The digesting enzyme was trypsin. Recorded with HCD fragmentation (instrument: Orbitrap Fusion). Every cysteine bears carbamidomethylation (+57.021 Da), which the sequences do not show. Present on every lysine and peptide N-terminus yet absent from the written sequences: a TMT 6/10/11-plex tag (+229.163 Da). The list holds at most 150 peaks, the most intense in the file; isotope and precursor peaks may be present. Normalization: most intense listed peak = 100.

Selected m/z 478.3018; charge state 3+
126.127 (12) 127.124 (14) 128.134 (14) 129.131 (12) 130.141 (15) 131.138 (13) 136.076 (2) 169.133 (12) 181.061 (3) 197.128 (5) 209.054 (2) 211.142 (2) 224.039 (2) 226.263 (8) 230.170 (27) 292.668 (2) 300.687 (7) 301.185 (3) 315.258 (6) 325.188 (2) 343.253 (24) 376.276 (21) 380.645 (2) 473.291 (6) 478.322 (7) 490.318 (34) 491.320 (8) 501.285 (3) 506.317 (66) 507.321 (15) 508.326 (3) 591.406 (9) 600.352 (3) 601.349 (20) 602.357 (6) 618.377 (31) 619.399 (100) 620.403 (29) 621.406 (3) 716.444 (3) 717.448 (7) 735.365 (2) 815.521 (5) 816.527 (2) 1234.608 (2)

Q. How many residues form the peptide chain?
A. 8 residues in total.

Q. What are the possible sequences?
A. LYLPVQNK (prob. 99%)

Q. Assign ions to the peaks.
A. 126.127 is tag reporter, 127.124 is tag reporter, 128.134 is tag reporter, 129.131 is tag reporter, 130.141 is tag reporter, 131.138 is tag reporter, 136.076 is immonium Y, 169.133 is internal PV-CO, 197.128 is internal PV, 211.142 is internal LP, 230.170 is cleaved tag, 315.258 is a1, 325.188 is internal PVQ, 343.253 is b1, 376.276 is y1, 473.291 is y2-NH3, 490.318 is y2, 491.320 is y2 isotope, 506.317 is b2, 507.321 is b2 isotope, 508.326 is b2 2nd isotope, 591.406 is a3, 601.349 is y3-NH3, 602.357 is y3-NH3 isotope, 618.377 is y3, 619.399 is b3, 620.403 is b3 isotope, 621.406 is b3 2nd isotope, 717.448 is y4, 815.521 is b5, 816.527 is b5 isotope

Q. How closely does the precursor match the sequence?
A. The m/z should be 478.3025 in theory, so the error is -1.4 ppm.

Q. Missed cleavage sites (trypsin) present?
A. None.

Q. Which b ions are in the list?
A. b1, b2, b3 and b5.

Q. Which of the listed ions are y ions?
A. y1, y2, y3 and y4.